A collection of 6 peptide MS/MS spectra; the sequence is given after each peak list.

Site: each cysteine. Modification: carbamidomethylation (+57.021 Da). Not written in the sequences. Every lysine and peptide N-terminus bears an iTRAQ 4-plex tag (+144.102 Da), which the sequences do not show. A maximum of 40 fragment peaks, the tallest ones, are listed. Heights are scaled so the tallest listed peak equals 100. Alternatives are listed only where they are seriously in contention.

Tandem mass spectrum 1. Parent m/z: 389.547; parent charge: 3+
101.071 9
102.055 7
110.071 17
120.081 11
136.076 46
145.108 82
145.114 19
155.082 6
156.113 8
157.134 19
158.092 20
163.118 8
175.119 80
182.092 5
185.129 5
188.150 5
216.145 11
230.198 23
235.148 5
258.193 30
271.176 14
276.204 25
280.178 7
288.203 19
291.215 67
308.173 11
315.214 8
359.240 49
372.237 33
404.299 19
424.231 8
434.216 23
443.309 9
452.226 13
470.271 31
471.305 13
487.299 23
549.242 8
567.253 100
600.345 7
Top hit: YGSDLQAIR
Confidence: very strong
Other candidates: none in contention
Molecular formula: C48[13C]3H83N14[15N]O16; Calculated mass: 1165.6213 Da; Explained intensity: 63%
Explained peaks: {"567.253": "b4", "145.108": "intact tag", "175.119": "y1", "359.240": "y3", "136.076": "Imm-Y", "470.271": "y4-17", "434.216": "b3-18", "487.299": "y4", "158.092": "y1-17", "157.134": "int(AI-28)", "288.203": "y2", "271.176": "y2-17", "452.226": "b3", "308.173": "b1", "101.071": "Imm-Q", "424.231": "a3", "549.242": "b4-18", "280.178": "a1", "185.129": "int(AI)"}

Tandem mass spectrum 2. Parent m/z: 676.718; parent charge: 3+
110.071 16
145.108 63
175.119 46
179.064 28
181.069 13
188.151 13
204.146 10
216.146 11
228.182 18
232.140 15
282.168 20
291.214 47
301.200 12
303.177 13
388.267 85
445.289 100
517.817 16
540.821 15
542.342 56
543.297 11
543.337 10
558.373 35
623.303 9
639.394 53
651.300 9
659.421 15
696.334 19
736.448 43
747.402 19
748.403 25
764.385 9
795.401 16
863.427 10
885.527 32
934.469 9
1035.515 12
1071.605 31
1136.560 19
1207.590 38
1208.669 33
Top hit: SPVDTVNYKPPPGPK
Confidence: very strong
Other candidates: none in contention
Molecular formula: C85[13C]9H150N21[15N]3O25; Calculated mass: 2027.1417 Da; Explained intensity: 46%
Explained peaks: {"445.289": "y3", "388.267": "y2", "145.108": "intact tag", "542.342": "y4", "639.394": "y5", "291.214": "y1", "736.448": "y6", "232.140": "b1", "301.200": "a2", "204.146": "a1"}

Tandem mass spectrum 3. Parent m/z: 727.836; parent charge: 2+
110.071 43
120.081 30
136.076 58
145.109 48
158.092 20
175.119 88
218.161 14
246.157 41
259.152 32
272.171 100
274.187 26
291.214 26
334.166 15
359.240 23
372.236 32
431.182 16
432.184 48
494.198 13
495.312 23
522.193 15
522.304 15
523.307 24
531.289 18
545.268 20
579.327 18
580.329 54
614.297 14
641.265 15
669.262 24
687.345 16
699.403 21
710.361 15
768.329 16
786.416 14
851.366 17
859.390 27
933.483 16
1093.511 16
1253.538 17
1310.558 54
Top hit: GCCFVTFYTR
Confidence: very strong
Other candidates: none in contention
Molecular formula: C62[13C]3H95N16[15N]O17S2; Calculated mass: 1453.6604 Da; Explained intensity: 38%
Explained peaks: {"175.119": "y1", "136.076": "Imm-Y", "145.109": "intact tag", "120.081": "Imm-F", "669.262": "b4", "158.092": "y1-17", "851.366": "b6-18", "1253.538": "y9", "1093.511": "y8", "933.483": "y7", "768.329": "b5", "687.345": "y5", "522.193": "b3", "334.166": "a2", "641.265": "a4", "786.416": "y6", "494.198": "a3"}

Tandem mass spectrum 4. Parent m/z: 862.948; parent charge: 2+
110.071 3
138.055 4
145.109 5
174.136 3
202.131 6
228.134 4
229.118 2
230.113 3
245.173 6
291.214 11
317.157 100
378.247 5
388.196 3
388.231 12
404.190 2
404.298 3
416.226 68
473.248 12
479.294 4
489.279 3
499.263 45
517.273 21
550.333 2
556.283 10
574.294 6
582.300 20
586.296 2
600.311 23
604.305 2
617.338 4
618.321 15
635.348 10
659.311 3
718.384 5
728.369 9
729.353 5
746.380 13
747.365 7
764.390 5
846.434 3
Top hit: QDTTSIQQEATSK
Confidence: strong
Other candidates: none in contention
Molecular formula: C65[13C]6H121N19[15N]2O28; Calculated mass: 1723.8832 Da; Explained intensity: 8%
Explained peaks: {"291.214": "y1", "245.173": "a1", "145.109": "intact tag", "378.247": "y2", "479.294": "y3", "388.196": "b2", "659.311": "b5-18", "550.333": "y4"}

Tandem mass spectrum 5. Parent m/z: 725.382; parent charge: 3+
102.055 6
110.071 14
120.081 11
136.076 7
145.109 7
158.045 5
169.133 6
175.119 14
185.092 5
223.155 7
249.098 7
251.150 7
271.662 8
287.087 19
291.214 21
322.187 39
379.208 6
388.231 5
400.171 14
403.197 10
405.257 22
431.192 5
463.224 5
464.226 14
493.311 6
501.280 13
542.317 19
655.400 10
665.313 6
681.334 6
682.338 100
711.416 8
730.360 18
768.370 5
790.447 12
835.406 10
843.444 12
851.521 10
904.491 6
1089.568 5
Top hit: VGGGGSGGGLLENANPLIYER
Confidence: strong
Other candidates: none in contention
Molecular formula: C91[13C]3H152N27[15N]O31; Calculated mass: 2173.1249 Da; Explained intensity: 17%
Explained peaks: {"730.360": "b9", "175.119": "y1", "843.444": "b10", "790.447": "y6", "145.109": "intact tag", "136.076": "Imm-Y", "102.055": "Imm-E", "904.491": "y7", "1089.568": "y9"}

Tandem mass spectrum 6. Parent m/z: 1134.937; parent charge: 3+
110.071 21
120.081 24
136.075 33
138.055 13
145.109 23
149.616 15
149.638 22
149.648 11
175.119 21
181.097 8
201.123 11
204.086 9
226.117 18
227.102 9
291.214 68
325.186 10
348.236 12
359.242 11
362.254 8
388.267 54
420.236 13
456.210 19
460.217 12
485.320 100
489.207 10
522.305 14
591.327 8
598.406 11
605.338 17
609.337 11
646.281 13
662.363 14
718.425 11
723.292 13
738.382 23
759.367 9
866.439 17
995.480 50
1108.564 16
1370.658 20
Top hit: TIYSEQEIFDIYYPTEQVTIQVLPPK
Confidence: strong
Other candidates: none in contention
Molecular formula: C154[13C]6H244N32[15N]2O47; Calculated mass: 3401.7890 Da; Explained intensity: 64%
Explained peaks: {"485.320": "y3", "291.214": "y1", "388.267": "y2", "995.480": "b7", "136.075": "Imm-Y", "120.081": "Imm-F", "145.109": "intact tag", "738.382": "b5", "1370.658": "b10", "456.210": "int(PTEQ)", "866.439": "b6", "1108.564": "b8", "522.305": "b3", "359.242": "b2", "201.123": "int(VT)", "598.406": "y4", "609.337": "b4", "591.327": "b4-18"}

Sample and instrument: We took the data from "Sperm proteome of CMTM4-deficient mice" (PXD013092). Organism(s): Mus musculus. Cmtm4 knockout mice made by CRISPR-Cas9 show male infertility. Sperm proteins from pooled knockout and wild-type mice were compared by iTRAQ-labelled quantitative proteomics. Sample conditions: material: sperm; itraq mix: Cmtm4 knockout and wild type. Protein cleavage by trypsin. Acquisition instrument: Q Exactive.